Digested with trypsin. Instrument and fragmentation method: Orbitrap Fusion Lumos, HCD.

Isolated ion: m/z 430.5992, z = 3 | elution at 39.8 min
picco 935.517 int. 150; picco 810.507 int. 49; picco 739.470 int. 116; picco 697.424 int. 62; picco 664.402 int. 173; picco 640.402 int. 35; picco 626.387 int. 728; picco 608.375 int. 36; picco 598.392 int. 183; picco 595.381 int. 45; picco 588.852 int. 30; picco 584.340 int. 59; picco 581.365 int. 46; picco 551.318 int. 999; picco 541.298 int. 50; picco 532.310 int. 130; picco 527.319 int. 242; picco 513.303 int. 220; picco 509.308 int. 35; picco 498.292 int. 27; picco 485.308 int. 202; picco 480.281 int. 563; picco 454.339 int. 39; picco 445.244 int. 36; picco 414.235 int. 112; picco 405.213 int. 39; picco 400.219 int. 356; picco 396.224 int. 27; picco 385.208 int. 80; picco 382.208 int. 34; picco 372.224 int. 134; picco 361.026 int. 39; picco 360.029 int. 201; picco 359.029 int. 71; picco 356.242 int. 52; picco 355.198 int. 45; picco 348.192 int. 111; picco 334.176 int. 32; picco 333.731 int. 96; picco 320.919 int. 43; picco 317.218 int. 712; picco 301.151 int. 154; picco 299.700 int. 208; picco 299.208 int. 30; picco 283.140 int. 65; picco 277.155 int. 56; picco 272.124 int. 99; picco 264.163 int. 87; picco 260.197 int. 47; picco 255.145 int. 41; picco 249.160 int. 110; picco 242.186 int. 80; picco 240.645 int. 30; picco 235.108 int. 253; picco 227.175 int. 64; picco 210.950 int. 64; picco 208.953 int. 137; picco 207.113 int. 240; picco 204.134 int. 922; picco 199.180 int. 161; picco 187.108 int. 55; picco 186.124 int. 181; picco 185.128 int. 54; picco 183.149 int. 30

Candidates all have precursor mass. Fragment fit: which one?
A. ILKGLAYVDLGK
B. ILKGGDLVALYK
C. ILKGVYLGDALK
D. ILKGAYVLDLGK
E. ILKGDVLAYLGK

ILKGDVLAYLGK, labeled E. Ion matches (b and y): 6 for A, 6 for B, 6 for C, 6 for D and 15 for E.

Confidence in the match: 99%
Peak assignments: 185.128 is internal-LA; 186.124 is y2-H2O; 187.108 is y2-NH3; 199.180 is a2; 204.134 is y2; 207.113 is internal-AY-CO; 227.175 is b2; 235.108 is internal-AY; 240.645 is y4 2+; 242.186 is internal-LK; 249.160 is internal-YL-CO; 264.163 is b5 2+; 272.124 is internal-GDV; 277.155 is internal-YL; 299.208 is y3-H2O; 301.151 is internal-KGD; 317.218 is y3; 334.176 is internal-YLG; 348.192 is internal-LAY; 385.208 is internal-GDVL; 400.219 is internal-KGDV; 405.213 is internal-AYLG; 414.235 is internal-LKGD; 480.281 is y4; 509.308 is b5-H2O; 527.319 is b5; 532.310 is y10 2+; 551.318 is y5; 588.852 is y11 2+; 598.392 is a6; 608.375 is b6-H2O; 626.387 is b6; 664.402 is y6; 739.470 is b7; 810.507 is b8; 935.517 is y9